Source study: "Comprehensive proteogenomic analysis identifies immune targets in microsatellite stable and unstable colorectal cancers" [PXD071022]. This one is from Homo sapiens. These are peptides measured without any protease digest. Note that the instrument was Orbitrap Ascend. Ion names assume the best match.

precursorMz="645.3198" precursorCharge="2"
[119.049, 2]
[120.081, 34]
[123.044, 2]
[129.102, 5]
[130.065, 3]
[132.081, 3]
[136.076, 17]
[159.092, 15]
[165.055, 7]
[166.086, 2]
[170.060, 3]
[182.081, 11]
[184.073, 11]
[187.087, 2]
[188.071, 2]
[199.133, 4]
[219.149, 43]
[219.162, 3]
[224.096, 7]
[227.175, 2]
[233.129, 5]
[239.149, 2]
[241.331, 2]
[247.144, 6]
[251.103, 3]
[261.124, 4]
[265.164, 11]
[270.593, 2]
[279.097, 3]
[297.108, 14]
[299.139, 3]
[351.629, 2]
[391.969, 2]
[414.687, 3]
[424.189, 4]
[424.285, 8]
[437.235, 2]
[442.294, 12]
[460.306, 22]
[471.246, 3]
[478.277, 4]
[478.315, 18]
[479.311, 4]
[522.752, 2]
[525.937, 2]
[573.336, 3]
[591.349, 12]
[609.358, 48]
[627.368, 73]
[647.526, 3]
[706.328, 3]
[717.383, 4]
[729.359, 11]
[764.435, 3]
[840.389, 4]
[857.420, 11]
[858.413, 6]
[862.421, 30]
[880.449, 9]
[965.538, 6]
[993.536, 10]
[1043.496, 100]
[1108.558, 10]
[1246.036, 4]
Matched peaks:
ion	m/z
y1 +Y	182.081
y2 +D	297.108
y5 +RYL	729.359
y6 +Q	857.420
y7 +W	1043.496
b2 +FV	247.144
b5 +WQR	717.383
b6 +Y	880.449
b7 +L	993.536
b8 +D	1108.558
y2-H2O	279.097
y6-NH3	840.389
a2	219.149
a7	965.538
int WQR	471.246
imm. F	120.081
imm. Y	136.076
imm. W	159.092
Best candidate: FVWQRYLDY
Match probability: 0.99
Precursor mass error: +0.8 ppm; Matched intensity: 46%; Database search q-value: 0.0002; Protein: Melanoma-associated antigen E1 (MAGEE1, Q9HCI5); Protein's organism: Homo sapiens